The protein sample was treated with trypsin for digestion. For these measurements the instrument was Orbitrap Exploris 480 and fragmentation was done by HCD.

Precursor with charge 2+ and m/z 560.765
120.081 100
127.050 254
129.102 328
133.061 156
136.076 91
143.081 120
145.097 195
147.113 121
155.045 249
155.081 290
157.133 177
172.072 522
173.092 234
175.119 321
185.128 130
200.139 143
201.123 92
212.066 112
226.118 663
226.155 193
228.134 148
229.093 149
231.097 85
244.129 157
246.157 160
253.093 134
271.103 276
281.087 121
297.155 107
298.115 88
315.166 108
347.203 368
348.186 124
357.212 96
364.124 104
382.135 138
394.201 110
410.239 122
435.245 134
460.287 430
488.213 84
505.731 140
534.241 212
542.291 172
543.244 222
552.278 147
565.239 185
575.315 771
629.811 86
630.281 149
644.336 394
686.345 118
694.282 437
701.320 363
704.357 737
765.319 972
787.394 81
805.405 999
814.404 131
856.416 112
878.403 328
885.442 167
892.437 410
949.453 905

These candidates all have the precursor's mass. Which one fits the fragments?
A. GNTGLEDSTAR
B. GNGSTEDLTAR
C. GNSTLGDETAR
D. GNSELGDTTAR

B, which is GNGSTEDLTAR. Ion types: b and y; matched: 5 for A, 11 for B, 5 for C and 5 for D.

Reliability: almost certain, 99%
Peak labels: int TA-28 = 145.10 | b2-17 = 155.05 | int TA-18 = 155.08 | b2 = 172.07 | int TA = 173.09 | y1 = 175.12 | b3-17 = 212.07 | b3 = 229.09 | int TE = 231.10 | y2 = 246.16 | b4-18 = 298.12 | y3 = 347.20 | y7-18^2 = 394.20 | y4 = 460.29 | y5 = 575.32 | y6-18 = 686.35 | y6 = 704.36 | y7-18 = 787.39 | y7 = 805.41 | y8 = 892.44 | y9 = 949.45